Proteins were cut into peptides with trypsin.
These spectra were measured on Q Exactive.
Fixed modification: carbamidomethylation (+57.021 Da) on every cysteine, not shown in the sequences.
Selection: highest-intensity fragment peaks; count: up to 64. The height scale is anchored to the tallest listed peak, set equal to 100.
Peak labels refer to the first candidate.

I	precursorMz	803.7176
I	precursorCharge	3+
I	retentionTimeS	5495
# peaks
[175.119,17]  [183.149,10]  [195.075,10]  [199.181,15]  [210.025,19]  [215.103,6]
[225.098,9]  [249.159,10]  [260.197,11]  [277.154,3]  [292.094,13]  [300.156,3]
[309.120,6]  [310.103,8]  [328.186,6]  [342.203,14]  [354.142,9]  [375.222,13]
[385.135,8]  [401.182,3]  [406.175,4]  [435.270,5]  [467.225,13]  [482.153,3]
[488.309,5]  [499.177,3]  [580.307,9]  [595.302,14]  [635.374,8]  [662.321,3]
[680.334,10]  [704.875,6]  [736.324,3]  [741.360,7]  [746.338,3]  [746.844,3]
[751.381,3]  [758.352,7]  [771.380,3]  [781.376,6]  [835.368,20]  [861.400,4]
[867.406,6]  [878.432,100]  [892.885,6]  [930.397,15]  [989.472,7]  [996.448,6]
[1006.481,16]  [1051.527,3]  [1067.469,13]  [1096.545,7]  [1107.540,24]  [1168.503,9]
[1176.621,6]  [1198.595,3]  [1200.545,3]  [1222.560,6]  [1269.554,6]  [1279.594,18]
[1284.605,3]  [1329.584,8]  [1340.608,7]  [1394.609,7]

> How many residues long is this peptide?
It has 22 residues.

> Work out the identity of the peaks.
  175.12 y1
  199.18 a2
  300.16 internal LAD
  328.19 internal LDV
  342.20 b3
  401.18 internal PTMA
  736.32 y13²⁺
  758.35 y6
  835.37 y15²⁺
  892.89 y16²⁺
  930.40 y8
  1067.47 y9
  1168.50 y10
  1269.55 y11
  1340.61 y12

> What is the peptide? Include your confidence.
ILDVLADPTMATTHGDYTTMSR
Confidence: high, 99%